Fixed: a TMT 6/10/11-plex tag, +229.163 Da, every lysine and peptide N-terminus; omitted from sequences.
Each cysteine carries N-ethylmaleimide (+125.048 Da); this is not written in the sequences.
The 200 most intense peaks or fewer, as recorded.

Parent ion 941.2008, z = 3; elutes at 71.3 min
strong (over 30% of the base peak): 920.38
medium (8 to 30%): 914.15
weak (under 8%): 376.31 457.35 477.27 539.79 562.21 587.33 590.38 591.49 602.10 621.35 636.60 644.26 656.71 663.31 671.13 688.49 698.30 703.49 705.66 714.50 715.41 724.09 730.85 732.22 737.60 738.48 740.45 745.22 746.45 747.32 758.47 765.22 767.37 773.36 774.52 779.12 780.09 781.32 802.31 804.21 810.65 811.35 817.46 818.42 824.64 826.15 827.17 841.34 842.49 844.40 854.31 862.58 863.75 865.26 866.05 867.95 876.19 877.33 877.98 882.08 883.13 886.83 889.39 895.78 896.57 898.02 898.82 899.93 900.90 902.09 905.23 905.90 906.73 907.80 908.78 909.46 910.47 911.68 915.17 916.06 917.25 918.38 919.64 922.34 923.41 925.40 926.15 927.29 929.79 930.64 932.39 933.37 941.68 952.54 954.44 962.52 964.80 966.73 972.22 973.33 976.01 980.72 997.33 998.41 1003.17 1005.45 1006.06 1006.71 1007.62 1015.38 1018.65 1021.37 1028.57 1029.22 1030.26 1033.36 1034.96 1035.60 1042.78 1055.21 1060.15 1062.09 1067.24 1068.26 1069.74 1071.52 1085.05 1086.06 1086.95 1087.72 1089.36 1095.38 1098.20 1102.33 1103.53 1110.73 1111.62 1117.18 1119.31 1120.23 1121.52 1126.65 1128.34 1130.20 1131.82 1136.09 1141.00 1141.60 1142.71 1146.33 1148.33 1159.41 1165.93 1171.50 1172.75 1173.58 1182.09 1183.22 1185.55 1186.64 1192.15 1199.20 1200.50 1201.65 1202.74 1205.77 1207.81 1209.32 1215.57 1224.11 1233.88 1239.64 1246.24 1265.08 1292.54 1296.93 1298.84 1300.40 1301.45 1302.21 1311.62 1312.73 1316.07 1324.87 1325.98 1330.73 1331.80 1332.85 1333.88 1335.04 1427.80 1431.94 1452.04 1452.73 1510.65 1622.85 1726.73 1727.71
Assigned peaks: y2 +TK = 477.27, y7 = 1005.45, y9 +PV = 1201.65, y10 +E = 1330.73, y15++ = 1119.31, y9 iso1 = 1202.74, y10 iso1 = 1331.80
Call: NLQTWM(+15.99)KDEPVSTNLLTK, probability 90%
Chemical formula: C117[13C]12H212N27[15N]3O37S; Intensity explained: 6%; Cleavages seen: 5 of 17; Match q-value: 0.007

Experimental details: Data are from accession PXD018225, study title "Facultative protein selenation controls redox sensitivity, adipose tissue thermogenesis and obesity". The origin of the sample is Mus musculus. The digest was prepared with trypsin. Which instrument and fragmentation? LTQ Orbitrap Velos and CID. Fragment tolerance: 0.5 m/z.